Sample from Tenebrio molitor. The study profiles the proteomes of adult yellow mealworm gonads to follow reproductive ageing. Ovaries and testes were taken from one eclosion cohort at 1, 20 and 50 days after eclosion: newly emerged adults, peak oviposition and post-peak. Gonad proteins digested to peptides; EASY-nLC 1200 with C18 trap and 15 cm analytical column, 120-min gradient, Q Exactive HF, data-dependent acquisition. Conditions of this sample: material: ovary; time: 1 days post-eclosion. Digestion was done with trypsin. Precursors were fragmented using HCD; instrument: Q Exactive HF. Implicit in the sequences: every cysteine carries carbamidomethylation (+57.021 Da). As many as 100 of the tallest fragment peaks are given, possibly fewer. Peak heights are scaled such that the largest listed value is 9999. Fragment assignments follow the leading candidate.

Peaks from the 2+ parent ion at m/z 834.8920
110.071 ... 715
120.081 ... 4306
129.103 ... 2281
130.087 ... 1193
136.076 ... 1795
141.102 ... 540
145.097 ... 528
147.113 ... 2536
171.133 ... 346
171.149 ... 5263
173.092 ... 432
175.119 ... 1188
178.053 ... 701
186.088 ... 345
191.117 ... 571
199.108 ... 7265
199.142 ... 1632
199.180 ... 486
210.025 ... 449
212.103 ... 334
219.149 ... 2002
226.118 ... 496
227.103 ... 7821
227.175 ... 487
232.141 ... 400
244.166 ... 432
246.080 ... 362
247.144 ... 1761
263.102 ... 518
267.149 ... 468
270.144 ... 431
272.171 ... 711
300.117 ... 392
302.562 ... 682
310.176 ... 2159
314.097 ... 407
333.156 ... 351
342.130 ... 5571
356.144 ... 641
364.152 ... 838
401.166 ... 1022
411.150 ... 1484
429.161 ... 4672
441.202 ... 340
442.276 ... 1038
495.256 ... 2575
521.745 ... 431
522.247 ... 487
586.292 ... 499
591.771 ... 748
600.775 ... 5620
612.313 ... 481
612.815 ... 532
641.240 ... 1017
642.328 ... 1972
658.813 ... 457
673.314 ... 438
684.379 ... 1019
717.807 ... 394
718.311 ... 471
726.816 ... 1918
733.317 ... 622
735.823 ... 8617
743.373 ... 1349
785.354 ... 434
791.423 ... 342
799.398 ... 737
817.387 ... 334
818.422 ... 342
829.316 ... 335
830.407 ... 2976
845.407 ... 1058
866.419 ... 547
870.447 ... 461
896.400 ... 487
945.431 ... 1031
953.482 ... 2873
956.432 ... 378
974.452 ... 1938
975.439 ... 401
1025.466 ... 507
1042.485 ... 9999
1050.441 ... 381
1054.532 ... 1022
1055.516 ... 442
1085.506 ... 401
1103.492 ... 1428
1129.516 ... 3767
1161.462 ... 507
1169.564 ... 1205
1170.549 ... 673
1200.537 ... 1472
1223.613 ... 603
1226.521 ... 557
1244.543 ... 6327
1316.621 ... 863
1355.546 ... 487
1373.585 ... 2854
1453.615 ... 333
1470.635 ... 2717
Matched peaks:
m/z 120.081: immonium F
m/z 129.103: y1-H2O+
m/z 130.087: y1-NH3+
m/z 136.076: immonium Y
m/z 147.113: y1+
m/z 171.149: a2+
m/z 186.088: GQ internal
m/z 199.108: PE-CO internal
m/z 199.142: b2+
m/z 227.103: PE internal
m/z 300.117: DSP internal
m/z 310.176: y2+
m/z 333.156: FGQ internal
m/z 342.130: PED internal
m/z 401.166: PDST internal
m/z 429.161: PEDS internal
m/z 495.256: y4+
m/z 521.745: y9++
m/z 522.247: y9++ isotope
m/z 641.240: PEDSPD internal
m/z 642.328: y5+
m/z 726.816: y13-H2O++
m/z 735.823: y13++
m/z 743.373: y6+
m/z 785.354: y14++
m/z 830.407: y7+
m/z 945.431: y8+
m/z 1025.466: y9-NH3+
m/z 1042.485: y9+
m/z 1129.516: y10+
m/z 1226.521: y11-H2O+
m/z 1244.543: y11+
m/z 1373.585: y12+
m/z 1453.615: y13-NH3+
m/z 1470.635: y13+
Possible sequences: {"VVPEDSPDSTFGQYK": 0.99}
Modifications: none; Precursor error: +0.9 ppm; Share of listed intensity explained: 66%; Bond coverage: 13 of 14; Taxon: Tenebrio molitor; Measured neutral mass: 1667.769 Da